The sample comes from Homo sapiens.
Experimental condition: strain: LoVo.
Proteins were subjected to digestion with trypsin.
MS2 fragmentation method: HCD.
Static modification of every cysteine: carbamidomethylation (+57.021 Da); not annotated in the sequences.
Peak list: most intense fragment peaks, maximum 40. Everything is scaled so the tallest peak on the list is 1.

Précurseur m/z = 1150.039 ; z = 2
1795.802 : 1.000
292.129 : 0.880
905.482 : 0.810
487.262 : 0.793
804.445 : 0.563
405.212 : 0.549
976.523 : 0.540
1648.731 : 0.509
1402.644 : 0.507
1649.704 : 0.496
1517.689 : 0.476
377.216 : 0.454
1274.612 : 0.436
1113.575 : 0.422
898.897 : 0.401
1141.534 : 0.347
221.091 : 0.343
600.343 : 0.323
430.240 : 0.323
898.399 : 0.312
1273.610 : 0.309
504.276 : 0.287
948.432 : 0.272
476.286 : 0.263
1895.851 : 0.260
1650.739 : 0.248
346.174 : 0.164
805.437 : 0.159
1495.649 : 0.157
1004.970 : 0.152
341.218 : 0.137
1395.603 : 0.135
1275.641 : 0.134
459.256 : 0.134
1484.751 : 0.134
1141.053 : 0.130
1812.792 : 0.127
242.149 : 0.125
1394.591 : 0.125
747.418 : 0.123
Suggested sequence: YGALVFMDECHATGFLGPTGR
Estimated probability: 0.99
Runners-up: none
Modifications: only the fixed ones; Chemical formula: C102H151N27O30S2; Share of listed intensity explained: 84%; Bonds covered: 16 of 20; From protein: 2-amino-3-ketobutyrate coenzyme A ligase, mitochondrial (GCAT, O75600); Location: 224-244; Stretches of unproven order: Y1-G2, P18-R21
Identified fragments: 430.240: y4 | 487.262: y5 | 600.343: y6 | 747.418: y7 | 804.445: y8 | 905.482: y9 | 976.523: y10 | 1113.575: y11 | 1273.610: y12 | 1402.644: y13 | 1517.689: y14 | 1648.731: y15 | 1795.802: y16 | 898.399: y16^2 | 221.091: b2 | 292.129: b3 | 405.212: b4 | 504.276: b5 | 1394.591: b12 | 1495.649: b13 | 1812.792: b16 | 377.216: a4 | 476.286: a5 | 1141.534: prec-17^2 | 242.149: int. GAL | 341.218: int. GALV | 898.897: y16^2 iso1 | 1274.612: y12 iso1 | 1395.603: b12 iso1